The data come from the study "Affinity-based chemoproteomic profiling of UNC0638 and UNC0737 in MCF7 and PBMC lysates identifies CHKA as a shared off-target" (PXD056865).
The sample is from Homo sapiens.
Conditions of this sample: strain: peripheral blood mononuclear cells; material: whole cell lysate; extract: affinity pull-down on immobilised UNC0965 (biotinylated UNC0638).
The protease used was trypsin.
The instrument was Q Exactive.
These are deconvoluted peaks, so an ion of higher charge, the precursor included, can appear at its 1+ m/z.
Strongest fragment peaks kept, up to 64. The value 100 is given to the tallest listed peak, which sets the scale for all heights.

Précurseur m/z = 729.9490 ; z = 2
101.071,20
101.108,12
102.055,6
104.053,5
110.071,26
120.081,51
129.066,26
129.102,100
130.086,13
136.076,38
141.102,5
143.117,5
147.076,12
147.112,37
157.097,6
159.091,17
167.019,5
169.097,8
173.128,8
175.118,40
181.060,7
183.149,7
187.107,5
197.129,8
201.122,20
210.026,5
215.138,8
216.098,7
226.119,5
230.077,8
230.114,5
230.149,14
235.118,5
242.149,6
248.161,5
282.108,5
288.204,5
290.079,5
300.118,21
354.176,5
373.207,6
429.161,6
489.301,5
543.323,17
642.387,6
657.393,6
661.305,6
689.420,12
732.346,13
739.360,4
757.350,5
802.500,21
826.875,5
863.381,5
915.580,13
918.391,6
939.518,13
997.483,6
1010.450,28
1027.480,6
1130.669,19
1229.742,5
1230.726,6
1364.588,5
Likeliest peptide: KTVSQIISLQTLK - secure
Cleavages seen: 7 of 12; Source protein: Ribosomal L1 domain-containing protein 1 (RSL1D1, O76021); Species: Homo sapiens; Precursor neutral mass: 1457.883 Da; Specificity: one end was not made by the enzyme; Stretches of unproven order: K1-T2, S4-Q5, S8-L9, Q10-L12
Peaks accounted for: y1-H2O at 129.102; y1 at 147.112; y7 at 802.500; imm. Q at 101.071; y10 at 1130.669; b2 at 230.149; y8 at 915.580; y1-NH3 at 130.086; a1 at 101.108; y6 at 689.420; b6 at 657.393; y4 at 489.301; y11 at 1229.742